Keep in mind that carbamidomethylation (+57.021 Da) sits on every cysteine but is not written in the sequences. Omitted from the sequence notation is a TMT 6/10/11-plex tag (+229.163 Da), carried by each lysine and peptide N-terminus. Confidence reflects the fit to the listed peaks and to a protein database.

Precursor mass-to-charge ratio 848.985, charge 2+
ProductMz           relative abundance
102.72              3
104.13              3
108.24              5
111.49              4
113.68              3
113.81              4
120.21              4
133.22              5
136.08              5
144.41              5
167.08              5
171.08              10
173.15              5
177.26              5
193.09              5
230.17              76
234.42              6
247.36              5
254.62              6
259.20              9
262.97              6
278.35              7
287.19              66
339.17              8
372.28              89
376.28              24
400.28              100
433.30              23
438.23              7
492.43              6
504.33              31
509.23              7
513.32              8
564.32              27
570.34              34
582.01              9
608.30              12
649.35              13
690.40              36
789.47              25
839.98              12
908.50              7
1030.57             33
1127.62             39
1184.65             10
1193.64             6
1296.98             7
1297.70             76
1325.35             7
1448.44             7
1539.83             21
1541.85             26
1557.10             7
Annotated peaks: y1 +K (376.28), y2 +G (433.30), y3 +A (504.33), y10 (1127.62), y10++ (564.32), y11 +G (1184.65), y12 +P(ox) (1297.70), y12++ (649.35), b1 +G (287.19), b2 +L (400.28), b3 +P(ox) (513.32), b4 +G (570.34), b11 (1193.64), a1 (259.20), a2 (372.28), precursor-H2O++ (839.98), internal P(ox)G (171.08), whole tag (230.17)
Sequence: GLP(ox)GP(ox)P(ox)GAVGP(ox)AGK
Est. probability: 60%
Precursor neutral mass: 1695.955 Da

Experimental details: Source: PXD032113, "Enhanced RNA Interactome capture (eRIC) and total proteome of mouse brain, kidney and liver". The sample originates from Mus musculus. Experimental condition: strain: C57BL/6J; genotype: wild type. Proteins were subjected to digestion with trypsin. The mass spectrometer used for acquisition was Orbitrap Fusion Lumos.